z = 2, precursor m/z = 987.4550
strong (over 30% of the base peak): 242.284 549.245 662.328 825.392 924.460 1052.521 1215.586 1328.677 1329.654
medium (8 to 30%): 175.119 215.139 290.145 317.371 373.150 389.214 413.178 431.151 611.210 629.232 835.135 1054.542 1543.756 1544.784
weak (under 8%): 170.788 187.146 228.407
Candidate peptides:
* DGSGNSQLYQVYLC[Carbamidomethyl]VDR (confidence 99%)
Mods: carbamidomethylation on C14
Molecular formula: C83H128N24O30S
Precursor mass error: +0.3 ppm
Backbone bonds with an ion: 11 of 16
Precursor neutral mass: 1972.895 Da
Stretches of unproven order: D1-N5, S6-Q7
What each peak is: y1 175.119, y2 290.145, y3 389.214, b5 431.151, y4 549.245, y5 662.328, y6 825.392, y7 924.460, y8 1052.521, y9 1215.586, y10 1328.677, y12 1543.756

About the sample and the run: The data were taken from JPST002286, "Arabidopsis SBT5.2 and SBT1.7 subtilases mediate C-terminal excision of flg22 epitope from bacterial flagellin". Conditions of this sample: organism: Arabidopsis thaliana; strain: Columbia; material: native 2D gel piece of submerged culture medium; genotype: wild type; medium: B5 liquid medium with 1% sucrose; extract: in-gel Lys-C/trypsin digest. Proteolytic enzyme: trypsin. The fragmentation method was HCD, and the measurements were made on Q Exactive.